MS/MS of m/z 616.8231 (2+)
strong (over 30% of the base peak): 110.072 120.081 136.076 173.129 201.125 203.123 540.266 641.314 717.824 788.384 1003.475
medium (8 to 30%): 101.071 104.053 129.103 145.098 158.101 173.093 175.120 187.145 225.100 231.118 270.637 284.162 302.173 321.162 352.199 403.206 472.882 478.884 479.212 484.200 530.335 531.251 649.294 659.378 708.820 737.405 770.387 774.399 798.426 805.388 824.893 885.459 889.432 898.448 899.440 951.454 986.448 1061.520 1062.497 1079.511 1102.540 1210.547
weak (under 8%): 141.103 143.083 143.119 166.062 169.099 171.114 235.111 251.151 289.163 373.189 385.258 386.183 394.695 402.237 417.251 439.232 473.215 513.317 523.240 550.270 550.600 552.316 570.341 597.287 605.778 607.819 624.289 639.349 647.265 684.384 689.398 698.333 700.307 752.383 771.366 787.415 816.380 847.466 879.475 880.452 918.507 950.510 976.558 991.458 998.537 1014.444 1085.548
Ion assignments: 175.12 is y1 +R; 385.26 is y3 +PL; 513.32 is y5 +GA; 570.34 is y6 +G; 684.38 is y7 +N; 798.43 is y8 +N; 885.46 is y9 +S; 998.54 is y10 +L; 235.11 is b2 +FS; 607.82 is precursor-H2O²⁺; 120.08 is immonium F
Leading candidate: FSLSNNGGAPLR (90%)
Mods: none | Chemical formula: C53H85N17O17 | Error: +0.6 ppm | Matched intensity: 9% | Bonds covered: 8 of 11 | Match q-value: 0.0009 | Protein: Membrane protein insertase YidC (yidC, A0A4V0YQM7) | Residues: 179-190 | Measured neutral mass: 1231.632 Da
Likely interfering peptide: SLTIHSMQYFTHNNR, charge 3, m/z 616.97; its peaks: 201.13 is b2; 289.16 is y2; 302.17 is b3; 403.21 is y3; 540.27 is y4; 552.32 is b5; 639.35 is b6; 641.31 is y5; 770.39 is b7; 788.38 is y6; 898.45 is b8; 951.45 is y7; 1061.52 is b9; 1079.51 is y8; 1210.55 is y9

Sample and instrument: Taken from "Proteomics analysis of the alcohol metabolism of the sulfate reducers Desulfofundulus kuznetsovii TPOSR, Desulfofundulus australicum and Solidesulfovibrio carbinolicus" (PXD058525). Sample conditions: material: cells; genotype: wild type; treatment: electron donor: ethanol; dose: 20 mM; medium: sulfate basal medium with cobalt and vitamin B12; time: mid-exponential phase. Proteins were digested with trypsin. For these measurements the instrument was Orbitrap Exploris 480 and fragmentation was done by HCD.